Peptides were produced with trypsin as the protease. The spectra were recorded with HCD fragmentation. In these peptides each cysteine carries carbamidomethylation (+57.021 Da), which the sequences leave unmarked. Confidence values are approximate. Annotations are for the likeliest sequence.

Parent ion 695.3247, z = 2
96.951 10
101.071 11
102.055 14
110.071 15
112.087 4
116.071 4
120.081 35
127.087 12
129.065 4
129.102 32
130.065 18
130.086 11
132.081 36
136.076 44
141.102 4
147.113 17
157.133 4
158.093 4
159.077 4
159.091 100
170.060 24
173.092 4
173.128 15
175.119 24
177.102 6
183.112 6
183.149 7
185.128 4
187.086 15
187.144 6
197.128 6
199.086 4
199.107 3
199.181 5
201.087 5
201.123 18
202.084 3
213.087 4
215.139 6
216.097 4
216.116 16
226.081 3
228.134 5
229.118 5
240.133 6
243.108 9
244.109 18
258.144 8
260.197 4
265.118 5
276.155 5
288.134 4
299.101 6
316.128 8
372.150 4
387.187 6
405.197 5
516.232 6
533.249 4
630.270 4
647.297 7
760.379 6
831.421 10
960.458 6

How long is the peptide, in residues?
It contains 11 residues.

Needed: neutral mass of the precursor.
(m/z − 1.00728) × 2 = 1388.635 Da.

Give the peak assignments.
- y1+, 147.113
- y2+, 276.155
- y3+, 405.197
- y4+, 533.249
- y5+, 647.297
- y6+, 760.379
- y7+, 831.421
- y8+, 960.458
- b2+, 244.109
- b5+, 630.270
- y1-H2O+, 129.102
- y1-NH3+, 130.086
- y2-H2O+, 258.144
- y3-H2O+, 387.187
- y4-NH3+, 516.232
- a2+, 216.116
- internal NQE, 372.150
- Imm-Q, 101.071
- Imm-E, 102.055
- Imm-W, 159.091

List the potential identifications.
GWWEALNQEEK
Certainty: 0.98

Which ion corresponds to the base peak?
Peak at m/z 159.091, assigned Imm-W: the immonium ion of tryptophan.

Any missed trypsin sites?
Count: 0.